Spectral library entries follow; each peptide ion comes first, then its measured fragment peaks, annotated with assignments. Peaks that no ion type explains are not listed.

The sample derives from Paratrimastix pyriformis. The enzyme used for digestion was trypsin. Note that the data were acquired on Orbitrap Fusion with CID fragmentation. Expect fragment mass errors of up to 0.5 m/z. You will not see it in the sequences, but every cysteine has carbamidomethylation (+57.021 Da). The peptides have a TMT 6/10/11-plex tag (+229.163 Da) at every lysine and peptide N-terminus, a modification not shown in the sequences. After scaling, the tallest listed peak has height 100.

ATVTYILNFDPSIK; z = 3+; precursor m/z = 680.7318
[
337.34 [35%] (y(4)^2)
374.33 [4%] (a(2))
376.26 [36%] (y(1))
394.76 [5%] (y(5)^2)
440.01 [27%] (b(6)^2)
468.27 [3%] (y(6)^2)
489.43 [11%] (y(2))
496.53 [29%] (b(7)^2)
501.34 [4%] (b(3))
525.38 [5%] (y(7)^2)
553.54 [22%] (b(8)^2)
576.48 [11%] (y(3))
577.45 [3%] (y(3) M+1)
581.88 [6%] (y(8)^2)
602.41 [5%] (b(4))
627.14 [100%] (b(9)^2)
629.39 [3%] (y(9)-H2O^2)
655.36 [5%] (y(4)-H2O)
673.43 [74%] (y(4))
674.48 [29%] (y(4) M+1)
765.35 [16%] (b(5))
766.38 [9%] (b(5) M+1)
788.50 [36%] (y(5))
789.53 [18%] (y(5) M+1)
810.98 [3%] (y(12)-H2O^2)
823.95 [19%] (b(13)-H2O^2)
833.15 [13%] (b(13)^2)
878.53 [36%] (b(6))
879.57 [17%] (b(6) M+1)
935.56 [9%] (y(6))
936.56 [5%] (y(6) M+1)
991.61 [9%] (b(7))
1049.56 [6%] (y(7))
1050.59 [4%] (y(7) M+1)
]
Conf.: high

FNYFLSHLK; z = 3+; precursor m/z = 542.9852
[
313.68 [42%] (y(3)^2)
357.27 [25%] (y(4)^2)
376.26 [86%] (y(1))
413.69 [8%] (y(5)^2)
489.37 [100%] (y(2))
490.25 [10%] (y(2) M+1)
491.26 [14%] (b(2))
569.93 [52%] (b(7)^2)
654.36 [32%] (b(3))
655.37 [6%] (b(3) M+1)
713.67 [39%] (y(4))
801.52 [34%] (b(4))
914.58 [29%] (b(5))
983.51 [15%] (b(6)-H2O)
1001.44 [30%] (b(6))
1002.43 [11%] (b(6) M+1)
]
Conf.: high

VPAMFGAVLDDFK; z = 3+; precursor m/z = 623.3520
[
329.21 [5%] (b(1))
376.30 [42%] (y(1))
416.74 [15%] (b(6)^2)
433.83 [6%] (y(5)^2)
443.18 [3%] (b(7)-H2O^2)
452.32 [36%] (b(7)^2)
483.38 [4%] (y(6)^2)
501.83 [100%] (b(8)^2)
523.38 [26%] (y(2))
524.26 [4%] (y(2) M+1)
558.37 [81%] (b(9)^2)
628.35 [3%] (b(4))
638.33 [18%] (y(3))
639.34 [3%] (y(3) M+1)
673.27 [14%] (b(11)^2)
735.29 [7%] (y(4)-H2O)
736.49 [2%] (y(4)-H2O M+1)
746.94 [38%] (b(12)^2)
753.37 [40%] (y(4))
754.55 [7%] (y(4) M+1)
775.38 [4%] (b(5))
832.31 [2%] (b(6))
866.43 [22%] (y(5))
867.29 [3%] (y(5) M+1)
903.49 [18%] (b(7))
904.49 [4%] (b(7) M+1)
965.58 [2%] (y(6))
1002.67 [13%] (b(8))
1003.82 [1%] (b(8) M+1)
]
Conf.: high